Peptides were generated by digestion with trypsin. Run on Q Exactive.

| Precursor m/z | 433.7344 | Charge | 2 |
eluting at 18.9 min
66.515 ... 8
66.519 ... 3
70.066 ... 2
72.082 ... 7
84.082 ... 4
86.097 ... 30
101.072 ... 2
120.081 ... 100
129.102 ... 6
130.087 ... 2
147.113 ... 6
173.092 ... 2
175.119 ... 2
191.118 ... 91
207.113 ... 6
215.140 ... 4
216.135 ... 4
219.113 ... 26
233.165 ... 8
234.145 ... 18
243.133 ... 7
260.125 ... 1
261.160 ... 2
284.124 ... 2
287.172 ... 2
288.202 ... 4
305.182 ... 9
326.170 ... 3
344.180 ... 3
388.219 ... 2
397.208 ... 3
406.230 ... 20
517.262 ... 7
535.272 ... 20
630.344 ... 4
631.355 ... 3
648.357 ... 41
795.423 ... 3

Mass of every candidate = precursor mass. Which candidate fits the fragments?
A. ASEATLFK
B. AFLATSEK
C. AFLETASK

The answer is AFLETASK, option C.

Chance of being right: 99%
Peak labels: 147.113 [y1]; 234.145 [y2]; 305.182 [y3]; 406.230 [y4]; 535.272 [y5]; 648.357 [y6]; 795.423 [y7]; 219.113 [b2]; 129.102 [y1-H2O]; 130.087 [y1-NH3]; 216.135 [y2-H2O]; 287.172 [y3-H2O]; 388.219 [y4-H2O]; 517.262 [y5-H2O]; 630.344 [y6-H2O]; 191.118 [a2]; 173.092 [internal-TA]; 215.140 [internal-LE-CO]; 233.165 [internal-FL-CO]; 243.133 [internal-LE]; 260.125 [internal-TAS]; 261.160 [internal-FL]; 326.170 [internal-LET-H2O]; 344.180 [internal-LET]; 84.082 [imm K-NH3]; 86.097 [imm L/I]; 120.081 [imm F]